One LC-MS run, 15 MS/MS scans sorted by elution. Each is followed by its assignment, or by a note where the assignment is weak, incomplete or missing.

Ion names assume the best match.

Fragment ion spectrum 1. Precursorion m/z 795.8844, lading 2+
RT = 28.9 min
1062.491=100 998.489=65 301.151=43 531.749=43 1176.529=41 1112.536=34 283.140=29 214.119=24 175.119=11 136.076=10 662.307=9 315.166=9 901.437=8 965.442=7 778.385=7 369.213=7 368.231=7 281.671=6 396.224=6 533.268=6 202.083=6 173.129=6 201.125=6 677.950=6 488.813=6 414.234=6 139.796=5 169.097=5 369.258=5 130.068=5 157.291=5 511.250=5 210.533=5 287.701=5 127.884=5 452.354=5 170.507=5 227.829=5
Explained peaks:
mz,ion
175.119,y_1
533.268,y_5
662.307,y_6
965.442,y_9
1062.491,y_10
531.749,y_10^2
1176.529,y_11
214.119,b_2
301.151,b_3
414.234,b_4
901.437,y_9-CH4SO
998.489,y_10-CH4SO
1112.536,y_11-CH4SO
283.140,b_3-H2O
396.224,b_4-H2O
511.250,b_5-NH3
173.129,int. SI-CO
201.125,int. SI
202.083,int. NS
315.166,int. NSI
ID: VNSINPGM(ox)VETEGAR with an M+1 precursor 0.98

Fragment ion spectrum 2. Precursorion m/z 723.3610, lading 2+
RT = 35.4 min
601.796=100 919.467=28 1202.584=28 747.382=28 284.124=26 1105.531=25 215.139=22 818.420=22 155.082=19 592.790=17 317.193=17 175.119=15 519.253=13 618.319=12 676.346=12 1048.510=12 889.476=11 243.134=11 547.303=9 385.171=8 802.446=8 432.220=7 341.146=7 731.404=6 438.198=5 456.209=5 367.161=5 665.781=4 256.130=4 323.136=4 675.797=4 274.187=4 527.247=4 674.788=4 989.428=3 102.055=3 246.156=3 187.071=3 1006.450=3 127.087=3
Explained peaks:
mz,ion
175.119,y_1
274.187,y_2
547.303,y_4
676.346,y_5
747.382,y_6
818.420,y_7
919.467,y_8
1048.510,y_9
1105.531,y_10
1202.584,y_11
601.796,y_11^2
243.134,b_2
592.790,y_11-H2O^2
215.139,a_2
127.087,int. PG-CO
155.082,int. PG
187.071,int. GE
284.124,int. EPG
385.171,int. PGET
456.209,int. PGETA
527.247,int. PGETAA
102.055,imm(E)
ID: LEPGETAAEC(cam)IVR with an M+1 precursor 0.99

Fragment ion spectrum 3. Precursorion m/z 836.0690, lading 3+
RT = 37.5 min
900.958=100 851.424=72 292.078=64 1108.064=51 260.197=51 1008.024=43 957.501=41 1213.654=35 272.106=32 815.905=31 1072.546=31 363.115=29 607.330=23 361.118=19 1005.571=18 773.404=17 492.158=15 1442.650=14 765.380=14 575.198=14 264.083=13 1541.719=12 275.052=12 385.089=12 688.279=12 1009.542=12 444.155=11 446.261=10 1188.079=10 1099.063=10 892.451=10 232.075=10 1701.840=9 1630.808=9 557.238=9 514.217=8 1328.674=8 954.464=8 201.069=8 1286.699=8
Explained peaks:
mz,ion
260.197,y_2
446.261,y_4
773.404,y_7
1213.654,y_11
607.330,y_11^2
1328.674,y_12
765.380,y_14^2
1630.808,y_15
815.905,y_15^2
1701.840,y_16
851.424,y_16^2
900.958,y_17^2
957.501,y_18^2
1008.024,y_19^2
1072.546,y_20^2
1108.064,y_21^2
1188.079,y_22^2
292.078,b_2
363.115,b_3
492.158,b_4
892.451,y_17-NH3^2
1099.063,y_21-H2O^2
575.198,b_5-H2O
688.279,b_6-H2O
264.083,a_2
232.075,int. C(cam)A
361.118,int. C(cam)AE
514.217,int. PTEAD
ID: MC(cam)AETIVATSNN(deam)GQRVPTEADLK 0.98

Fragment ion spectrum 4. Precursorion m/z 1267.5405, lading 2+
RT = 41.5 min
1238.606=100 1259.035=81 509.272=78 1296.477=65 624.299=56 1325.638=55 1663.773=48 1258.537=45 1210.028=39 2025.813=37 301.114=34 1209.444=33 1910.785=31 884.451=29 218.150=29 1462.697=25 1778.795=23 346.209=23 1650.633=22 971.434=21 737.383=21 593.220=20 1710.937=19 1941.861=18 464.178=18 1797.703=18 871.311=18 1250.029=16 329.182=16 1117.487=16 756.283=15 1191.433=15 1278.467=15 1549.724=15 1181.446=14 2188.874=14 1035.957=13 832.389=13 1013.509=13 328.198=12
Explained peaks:
mz,ion
218.150,y_2
346.209,y_3
509.272,y_4
624.299,y_5
737.383,y_6
884.451,y_7
1238.606,y_10
1325.638,y_11
1462.697,y_12
1549.724,y_13
1663.773,y_15
832.389,y_15^2
1778.795,y_16
1941.861,y_17
971.434,y_17^2
1035.957,y_18^2
1117.487,y_19^2
1210.028,y_21^2
301.114,b_3
464.178,b_4
593.220,b_5
756.283,b_6
871.311,b_7
1209.444,b_11
1296.477,b_12
1650.633,b_15
1797.703,b_16
1910.785,b_17
2025.813,b_18
2188.874,b_19
328.198,y_3-H2O
329.182,y_3-NH3
1191.433,b_11-H2O
1278.467,b_12-H2O
1181.446,a_11
1258.537,precursor-H2O^2
1259.035,precursor-NH3^2
ID: N(deam)GQYEYDGGSHSPQEFIDYQAK 0.99

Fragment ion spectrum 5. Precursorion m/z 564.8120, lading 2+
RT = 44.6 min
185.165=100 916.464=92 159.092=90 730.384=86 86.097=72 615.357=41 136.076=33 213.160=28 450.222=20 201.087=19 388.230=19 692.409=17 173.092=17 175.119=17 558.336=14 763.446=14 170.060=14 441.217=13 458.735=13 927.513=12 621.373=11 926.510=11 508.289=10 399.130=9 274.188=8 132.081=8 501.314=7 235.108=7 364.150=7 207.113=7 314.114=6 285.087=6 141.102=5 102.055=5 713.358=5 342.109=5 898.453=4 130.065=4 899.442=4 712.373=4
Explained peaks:
mz,ion
175.119,y_1
274.188,y_2
388.230,y_3
501.314,y_4
558.336,y_5
615.357,y_6
730.384,y_7
916.464,y_8
458.735,y_8^2
213.160,b_2
713.358,y_7-NH3
899.442,y_8-NH3
450.222,y_8-NH3^2
185.165,a_2
86.097,imm(L/I)
159.092,imm(W)
ID: VIWN(deam)GGLNVR 0.99

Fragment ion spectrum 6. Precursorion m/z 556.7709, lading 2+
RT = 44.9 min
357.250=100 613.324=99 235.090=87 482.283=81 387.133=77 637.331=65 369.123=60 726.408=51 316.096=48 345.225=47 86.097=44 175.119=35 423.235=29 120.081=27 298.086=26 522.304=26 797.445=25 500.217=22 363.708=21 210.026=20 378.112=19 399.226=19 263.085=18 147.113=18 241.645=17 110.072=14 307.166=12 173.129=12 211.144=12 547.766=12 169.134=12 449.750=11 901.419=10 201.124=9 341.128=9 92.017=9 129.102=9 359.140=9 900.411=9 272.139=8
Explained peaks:
mz,ion
175.119,y_1
345.225,y_3
482.283,y_4
613.324,y_5
307.166,y_5^2
726.408,y_6
363.708,y_6^2
797.445,y_7
399.226,y_7^2
449.750,y_8^2
316.096,b_3
387.133,b_4
500.217,b_5
298.086,b_3-H2O
369.123,b_4-H2O
359.140,a_4
547.766,precursor-H2O^2
86.097,imm(L/I)
110.072,imm(H)
ID: C(pyrocam)ATALMHGLR 0.75 or none of these 0.25

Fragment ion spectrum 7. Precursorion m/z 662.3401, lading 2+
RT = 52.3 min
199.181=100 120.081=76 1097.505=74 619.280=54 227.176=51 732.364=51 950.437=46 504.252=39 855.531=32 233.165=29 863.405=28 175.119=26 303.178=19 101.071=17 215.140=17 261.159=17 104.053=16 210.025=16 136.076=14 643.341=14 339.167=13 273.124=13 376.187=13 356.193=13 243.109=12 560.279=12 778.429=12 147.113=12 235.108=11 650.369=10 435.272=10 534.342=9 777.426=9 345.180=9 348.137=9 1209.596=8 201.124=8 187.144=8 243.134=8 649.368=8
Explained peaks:
mz,ion
175.119,y_1
303.178,y_2
504.252,y_4
619.280,y_5
732.364,y_6
863.405,y_7
950.437,y_8
1097.505,y_9
227.176,b_2
199.181,a_2
233.165,int. IF-CO
235.108,int. FS
261.159,int. IF
101.071,imm(Q)
104.053,imm(M)
120.081,imm(F)
ID: LIFSMLN(deam)NSQR 0.98

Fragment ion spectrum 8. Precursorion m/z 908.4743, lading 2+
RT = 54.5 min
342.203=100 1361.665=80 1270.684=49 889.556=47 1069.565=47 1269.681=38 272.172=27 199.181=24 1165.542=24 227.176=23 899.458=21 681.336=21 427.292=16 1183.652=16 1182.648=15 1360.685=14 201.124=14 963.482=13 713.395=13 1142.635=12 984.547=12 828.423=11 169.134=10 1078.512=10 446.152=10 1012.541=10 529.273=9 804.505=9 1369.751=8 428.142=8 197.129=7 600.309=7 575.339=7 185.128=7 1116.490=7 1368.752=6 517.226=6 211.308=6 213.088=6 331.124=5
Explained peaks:
mz,ion
575.339,y_5
963.482,y_8
1078.512,y_9
1165.542,y_10
1361.665,y_12
681.336,y_12^2
227.176,b_2
342.203,b_3
199.181,a_2
169.134,int. PV-CO
197.129,int. PV
ID: LIDIPVSN(deam)C(cam)IN(deam)SEIVK 0.90

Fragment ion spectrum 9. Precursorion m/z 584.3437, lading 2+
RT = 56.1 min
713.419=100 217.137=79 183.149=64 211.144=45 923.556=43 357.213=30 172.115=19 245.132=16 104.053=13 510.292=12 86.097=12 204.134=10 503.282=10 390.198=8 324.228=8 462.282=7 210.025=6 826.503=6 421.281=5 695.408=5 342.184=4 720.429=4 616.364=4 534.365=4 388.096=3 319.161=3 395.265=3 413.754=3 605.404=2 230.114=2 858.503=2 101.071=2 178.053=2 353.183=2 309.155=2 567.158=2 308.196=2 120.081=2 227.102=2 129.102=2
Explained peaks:
mz,ion
204.134,y_2
319.161,y_3
390.198,y_4
503.282,y_5
616.364,y_6
713.419,y_7
357.213,y_7^2
826.503,y_8
413.754,y_8^2
923.556,y_9
462.282,y_9^2
245.132,b_2
342.184,b_3
129.102,y_1-H2O
217.137,a_2
183.149,int. LP-CO
211.144,int. LP
308.196,int. PLP
324.228,int. LPL
395.265,int. PLIA
421.281,int. LPLP
510.292,int. PLIAN(deam)
534.365,int. PLPLI
605.404,int. PLPLIA
86.097,imm(L/I)
104.053,imm(M)
ID: MLPLPLIAN(deam)GK 0.99

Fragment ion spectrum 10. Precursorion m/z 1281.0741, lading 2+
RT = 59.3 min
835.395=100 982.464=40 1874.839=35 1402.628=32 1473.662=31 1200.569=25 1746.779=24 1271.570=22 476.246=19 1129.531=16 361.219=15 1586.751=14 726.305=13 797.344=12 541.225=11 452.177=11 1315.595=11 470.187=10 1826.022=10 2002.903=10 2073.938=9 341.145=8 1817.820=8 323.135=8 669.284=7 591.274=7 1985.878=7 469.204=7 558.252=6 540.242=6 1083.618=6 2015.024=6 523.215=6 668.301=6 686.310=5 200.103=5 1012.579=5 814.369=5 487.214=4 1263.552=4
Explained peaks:
mz,ion
361.219,y_3
476.246,y_4
591.274,y_5
835.395,y_7
982.464,y_8
1129.531,y_9
1200.569,y_10
1315.595,y_11
1402.628,y_12
1473.662,y_13
1586.751,y_14
1746.779,y_15
1817.820,y_16
1874.839,y_17
2002.903,y_18
2073.938,y_19
200.103,b_2
487.214,b_5
558.252,b_6
686.310,b_7
814.369,b_9
1985.878,y_18-NH3
341.145,b_4-NH3
469.204,b_5-H2O
470.187,b_5-NH3
540.242,b_6-H2O
541.225,b_6-NH3
668.301,b_7-H2O
669.284,b_7-NH3
726.305,b_8-NH3
797.344,b_9-NH3
1271.570,precursor-H2O^2
ID: QAGTEAQGAC(cam)LASDAFFPFDDSVR with an M+1 precursor 0.99

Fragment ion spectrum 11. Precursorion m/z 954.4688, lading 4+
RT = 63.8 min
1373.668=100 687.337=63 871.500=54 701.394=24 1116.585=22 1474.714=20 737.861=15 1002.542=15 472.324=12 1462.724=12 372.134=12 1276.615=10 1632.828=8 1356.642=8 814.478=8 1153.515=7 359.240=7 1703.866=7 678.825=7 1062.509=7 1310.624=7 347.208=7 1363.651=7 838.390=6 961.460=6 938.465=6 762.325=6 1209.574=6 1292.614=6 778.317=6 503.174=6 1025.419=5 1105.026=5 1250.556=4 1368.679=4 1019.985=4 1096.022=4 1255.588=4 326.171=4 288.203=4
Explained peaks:
mz,ion
288.203,y_2
359.240,y_3
472.324,y_4
701.394,y_6
814.478,y_7
871.500,y_8
1002.542,y_9
1116.585,y_10
1276.615,y_11
1373.668,y_12
687.337,y_12^2
1474.714,y_13
737.861,y_13^2
1025.419,b_10
1153.515,b_11
1363.651,b_13
1462.724,b_14
1632.828,b_16
1703.866,b_17
938.465,b_19^2
1019.985,b_20^2
1356.642,y_12-NH3
678.825,y_12-NH3^2
961.460,y_17-NH3^2
1105.026,b_22-H2O^2
372.134,int. PC(cam)N
503.174,int. PC(cam)NM
ID: AVGFGDDDFTKPIVGIAN(deam)GYSTITPC(cam)NMGINDLALR with an M+1 precursor 0.90

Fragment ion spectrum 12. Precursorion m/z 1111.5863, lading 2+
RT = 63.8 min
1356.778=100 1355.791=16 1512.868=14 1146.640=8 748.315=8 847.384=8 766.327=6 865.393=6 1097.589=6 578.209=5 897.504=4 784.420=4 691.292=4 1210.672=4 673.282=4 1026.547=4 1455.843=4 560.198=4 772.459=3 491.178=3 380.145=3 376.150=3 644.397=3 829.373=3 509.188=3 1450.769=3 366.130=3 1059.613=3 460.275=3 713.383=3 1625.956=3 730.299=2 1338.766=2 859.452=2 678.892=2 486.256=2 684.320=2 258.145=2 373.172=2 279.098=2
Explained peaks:
mz,ion
1097.589,y_9
1450.769,y_12
258.145,y_2-NH3
859.452,y_15-H2O^2
ID: SITLAVADPQQYFLASLQQK with an M+1 precursor 0.20 or SITLAVADPQQ(deam)YFLASLQQK 0.20 or SITLAVADPQ(deam)QYFLASLQQK 0.15 or none of these 0.45

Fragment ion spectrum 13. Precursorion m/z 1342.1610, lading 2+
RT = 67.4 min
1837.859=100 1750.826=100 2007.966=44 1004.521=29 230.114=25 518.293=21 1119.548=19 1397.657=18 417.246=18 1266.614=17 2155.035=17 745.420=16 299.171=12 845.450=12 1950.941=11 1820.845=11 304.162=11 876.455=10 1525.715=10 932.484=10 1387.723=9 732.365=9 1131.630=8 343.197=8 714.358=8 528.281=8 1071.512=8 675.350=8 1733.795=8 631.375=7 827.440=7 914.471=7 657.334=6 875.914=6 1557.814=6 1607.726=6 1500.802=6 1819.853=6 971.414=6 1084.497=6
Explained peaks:
mz,ion
304.162,y_2
417.246,y_3
518.293,y_4
631.375,y_5
745.420,y_6
876.455,y_7
1004.521,y_8
1119.548,y_9
1266.614,y_10
1397.657,y_11
1525.715,y_12
1750.826,y_14
875.914,y_14^2
1837.859,y_15
1950.941,y_16
2007.966,y_17
2155.035,y_18
230.114,b_2
343.197,b_3
528.281,b_5
675.350,b_6
732.365,b_7
845.450,b_8
932.484,b_9
1733.795,y_14-NH3
1819.853,y_15-H2O
1820.845,y_15-NH3
657.334,b_6-H2O
714.358,b_7-H2O
827.440,b_8-H2O
914.471,b_9-H2O
299.171,int. QLG
ID: TQLGQFGISPQQMFDQMNLTLER with an M+1 precursor 0.99

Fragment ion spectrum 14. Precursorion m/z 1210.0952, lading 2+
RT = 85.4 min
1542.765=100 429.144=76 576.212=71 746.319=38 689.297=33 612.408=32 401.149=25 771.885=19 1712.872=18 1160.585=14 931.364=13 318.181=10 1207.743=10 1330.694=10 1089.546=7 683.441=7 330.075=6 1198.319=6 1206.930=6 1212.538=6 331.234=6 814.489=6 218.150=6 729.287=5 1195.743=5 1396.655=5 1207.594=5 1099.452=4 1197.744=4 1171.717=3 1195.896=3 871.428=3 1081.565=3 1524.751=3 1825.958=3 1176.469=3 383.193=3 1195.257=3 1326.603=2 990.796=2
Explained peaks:
mz,ion
218.150,y_2
331.234,y_3
612.408,y_6
683.441,y_7
814.489,y_8
1089.546,y_10
1160.585,y_11
1330.694,y_13
1542.765,y_15
771.885,y_15^2
1712.872,y_17
1825.958,y_18
1524.751,y_15-H2O
318.181,int. AVF
383.193,int. GLPN(deam)
ID: C(cam)DAVFLGLPN(deam)GLAC(cam)DMAPALLAK with an M+1 precursor 0.90

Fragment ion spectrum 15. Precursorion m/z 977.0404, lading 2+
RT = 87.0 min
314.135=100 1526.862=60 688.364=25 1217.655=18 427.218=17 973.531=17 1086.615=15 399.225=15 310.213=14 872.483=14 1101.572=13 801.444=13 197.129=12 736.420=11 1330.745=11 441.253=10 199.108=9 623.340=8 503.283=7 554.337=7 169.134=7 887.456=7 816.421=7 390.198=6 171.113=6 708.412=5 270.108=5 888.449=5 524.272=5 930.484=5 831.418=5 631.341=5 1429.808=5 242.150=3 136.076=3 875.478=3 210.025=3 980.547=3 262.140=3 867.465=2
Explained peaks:
mz,ion
262.140,y_2
390.198,y_3
503.283,y_4
631.341,y_5
688.364,y_6
801.444,y_7
872.483,y_8
973.531,y_9
1086.615,y_10
1217.655,y_11
1330.745,y_12
1429.808,y_13
1526.862,y_14
199.108,b_2
314.135,b_3
427.218,b_4
524.272,b_5
623.340,b_6
736.420,b_7
867.465,b_8
980.547,b_9
171.113,a_2
399.225,a_4
169.134,int. PV-CO
197.129,int. PV
242.150,int. QI
310.213,int. IPV
441.253,int. PVLM
554.337,int. PVLML
ID: (+26)-TADIPVLMLTALGQIQDK 0.90

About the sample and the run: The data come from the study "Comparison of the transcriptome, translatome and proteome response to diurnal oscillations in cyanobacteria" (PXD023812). The sample comes from Synechocystis sp. PCC 6803 substr. GT-I. Sample details: strain: PCC 6803 substrain GT-I; material: cells; medium: BG-11; setting: turbidostat photobioreactor, artificial day-night light regime, 7% CO2. The proteins were cleaved with trypsin. Acquired on Q Exactive HF with HCD.